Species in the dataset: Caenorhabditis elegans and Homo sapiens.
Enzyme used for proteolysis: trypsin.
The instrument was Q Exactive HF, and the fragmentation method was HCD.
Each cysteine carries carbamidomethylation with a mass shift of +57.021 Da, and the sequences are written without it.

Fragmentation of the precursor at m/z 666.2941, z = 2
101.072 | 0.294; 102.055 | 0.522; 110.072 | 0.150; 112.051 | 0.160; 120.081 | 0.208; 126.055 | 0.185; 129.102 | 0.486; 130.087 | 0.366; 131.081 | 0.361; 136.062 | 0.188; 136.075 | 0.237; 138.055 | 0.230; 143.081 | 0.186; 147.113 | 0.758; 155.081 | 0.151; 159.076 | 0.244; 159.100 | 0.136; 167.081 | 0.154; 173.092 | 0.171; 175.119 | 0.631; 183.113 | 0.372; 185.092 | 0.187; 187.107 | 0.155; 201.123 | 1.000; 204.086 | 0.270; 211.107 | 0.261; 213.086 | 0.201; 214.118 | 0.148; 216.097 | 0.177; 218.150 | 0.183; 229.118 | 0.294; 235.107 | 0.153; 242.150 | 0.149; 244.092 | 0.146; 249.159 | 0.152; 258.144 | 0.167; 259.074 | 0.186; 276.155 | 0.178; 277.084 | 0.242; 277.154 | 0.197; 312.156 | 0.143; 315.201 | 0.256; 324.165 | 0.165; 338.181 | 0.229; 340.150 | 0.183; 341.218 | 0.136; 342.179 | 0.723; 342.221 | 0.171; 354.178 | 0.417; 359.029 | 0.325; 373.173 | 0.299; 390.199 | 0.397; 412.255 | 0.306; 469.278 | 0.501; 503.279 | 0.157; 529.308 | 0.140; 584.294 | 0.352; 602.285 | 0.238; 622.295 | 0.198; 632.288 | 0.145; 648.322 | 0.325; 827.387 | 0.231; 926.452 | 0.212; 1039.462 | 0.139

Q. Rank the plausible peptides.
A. EVEM(ox)ENDGPPAK [99%]

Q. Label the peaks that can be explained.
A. y1 147.113, y2 218.150, y3 315.201, y4 412.255, y5 469.278, y6 584.294, y8 827.387, b2 229.118, y1-H2O 129.102, y1-NH3 130.087, y10-CH4SO 1039.462, b2-H2O 211.107, b3-H2O 340.150, a1 102.055, a2 201.123

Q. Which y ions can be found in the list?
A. y1, y2, y3, y4, y5, y6 and y8.

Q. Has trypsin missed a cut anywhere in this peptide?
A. No missed cleavages.

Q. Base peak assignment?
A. The ion a2 accounts for m/z 201.123: the first 2 residues (EV), charge 1+, minus CO.